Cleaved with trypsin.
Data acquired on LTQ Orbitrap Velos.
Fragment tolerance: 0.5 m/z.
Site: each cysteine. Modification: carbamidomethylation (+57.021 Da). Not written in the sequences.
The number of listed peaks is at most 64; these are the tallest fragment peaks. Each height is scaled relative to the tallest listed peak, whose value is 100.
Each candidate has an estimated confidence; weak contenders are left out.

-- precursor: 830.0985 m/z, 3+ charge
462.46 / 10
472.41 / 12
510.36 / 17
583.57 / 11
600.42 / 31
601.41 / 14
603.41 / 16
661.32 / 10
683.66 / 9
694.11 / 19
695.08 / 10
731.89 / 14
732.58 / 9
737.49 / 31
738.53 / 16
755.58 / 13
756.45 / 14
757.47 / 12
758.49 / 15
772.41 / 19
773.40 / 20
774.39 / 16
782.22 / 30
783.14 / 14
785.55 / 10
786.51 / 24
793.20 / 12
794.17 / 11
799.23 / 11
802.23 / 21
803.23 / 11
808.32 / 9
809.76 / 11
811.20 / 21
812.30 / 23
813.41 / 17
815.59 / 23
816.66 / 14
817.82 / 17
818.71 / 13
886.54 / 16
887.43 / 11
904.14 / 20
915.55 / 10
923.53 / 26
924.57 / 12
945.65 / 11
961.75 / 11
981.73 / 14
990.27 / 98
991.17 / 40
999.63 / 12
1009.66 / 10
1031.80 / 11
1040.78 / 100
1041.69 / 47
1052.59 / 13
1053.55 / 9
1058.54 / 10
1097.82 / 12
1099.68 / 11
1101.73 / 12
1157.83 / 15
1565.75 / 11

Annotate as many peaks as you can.
472.41 y4, 600.42 y5 +Q, 737.49 y6 +H, 923.53 y7 +W, 462.46 y7^2+, 1052.59 y8 +E, 583.57 y9^2+ +L, 782.22 y12^2+ +RLQ, 904.14 y14^2+ +ED, 961.75 y15^2+ +D, 990.27 y16^2+ +G, 1040.78 y17^2+ +T, 510.36 b5, 1565.75 b14, 1157.83 b20^2+, 601.41 y5 iso1, 738.53 y6 iso1, 924.57 y7 iso1, 1053.55 y8 iso1

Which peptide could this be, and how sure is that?
(pyro)-QLALTGDEDRLQLEWHQALLR
Confidence: 99%

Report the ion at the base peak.
m/z 1040.78 is assigned as y17^2+, that is, the last 17 residues (TGDEDRLQLEWHQALLR), charge 2+.

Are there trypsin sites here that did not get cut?
1 found, after R10.